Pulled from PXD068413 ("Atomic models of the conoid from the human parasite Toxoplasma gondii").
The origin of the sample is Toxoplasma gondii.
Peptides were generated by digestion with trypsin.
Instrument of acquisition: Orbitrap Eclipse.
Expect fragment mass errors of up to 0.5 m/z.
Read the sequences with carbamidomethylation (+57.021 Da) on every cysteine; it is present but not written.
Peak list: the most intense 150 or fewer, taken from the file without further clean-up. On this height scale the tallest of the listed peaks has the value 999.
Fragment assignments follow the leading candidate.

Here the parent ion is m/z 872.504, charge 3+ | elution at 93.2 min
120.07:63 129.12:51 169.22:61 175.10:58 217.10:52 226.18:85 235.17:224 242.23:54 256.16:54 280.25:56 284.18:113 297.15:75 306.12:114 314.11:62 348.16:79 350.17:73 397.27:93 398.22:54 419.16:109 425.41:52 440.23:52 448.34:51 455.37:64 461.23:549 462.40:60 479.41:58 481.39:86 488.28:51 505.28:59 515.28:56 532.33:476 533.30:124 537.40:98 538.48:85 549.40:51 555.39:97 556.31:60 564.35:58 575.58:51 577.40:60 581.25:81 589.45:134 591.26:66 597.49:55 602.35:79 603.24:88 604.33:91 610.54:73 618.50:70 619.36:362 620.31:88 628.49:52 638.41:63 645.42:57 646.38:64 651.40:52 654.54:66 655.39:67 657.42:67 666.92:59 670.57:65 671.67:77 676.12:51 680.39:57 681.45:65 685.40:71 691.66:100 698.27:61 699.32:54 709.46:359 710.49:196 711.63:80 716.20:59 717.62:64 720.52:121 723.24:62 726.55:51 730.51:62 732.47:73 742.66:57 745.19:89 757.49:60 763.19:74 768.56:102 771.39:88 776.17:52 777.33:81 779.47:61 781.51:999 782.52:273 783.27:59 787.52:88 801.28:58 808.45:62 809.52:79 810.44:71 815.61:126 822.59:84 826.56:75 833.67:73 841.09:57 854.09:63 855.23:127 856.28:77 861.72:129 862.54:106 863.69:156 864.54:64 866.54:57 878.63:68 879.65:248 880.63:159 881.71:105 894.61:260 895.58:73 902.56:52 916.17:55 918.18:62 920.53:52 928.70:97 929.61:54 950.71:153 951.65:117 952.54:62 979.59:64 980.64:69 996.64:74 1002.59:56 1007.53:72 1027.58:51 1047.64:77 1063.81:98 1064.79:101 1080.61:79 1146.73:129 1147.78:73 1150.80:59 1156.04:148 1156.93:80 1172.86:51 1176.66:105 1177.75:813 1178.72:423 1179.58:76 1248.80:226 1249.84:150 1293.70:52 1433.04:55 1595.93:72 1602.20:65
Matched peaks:
555.39  y5
709.46  y7
822.59  y8
879.65  y9
950.71  y10
1063.81  y11
532.33  y11²⁺
1176.66  y12
801.28  y16²⁺
1156.04  y23²⁺
235.17  b2
306.12  b3
602.35  b6
720.52  b14²⁺
777.33  b15²⁺
833.67  b16²⁺
537.40  y5-H2O
710.49  y7 M+1
880.63  y9 M+1
951.65  y10 M+1
Sequence: M(ox)SAPQAAITKPLTILLAGIPGAHISK
Confidence in the match: 90%
Lower-ranked matches: none
Molecular formula: C118H203N31O33S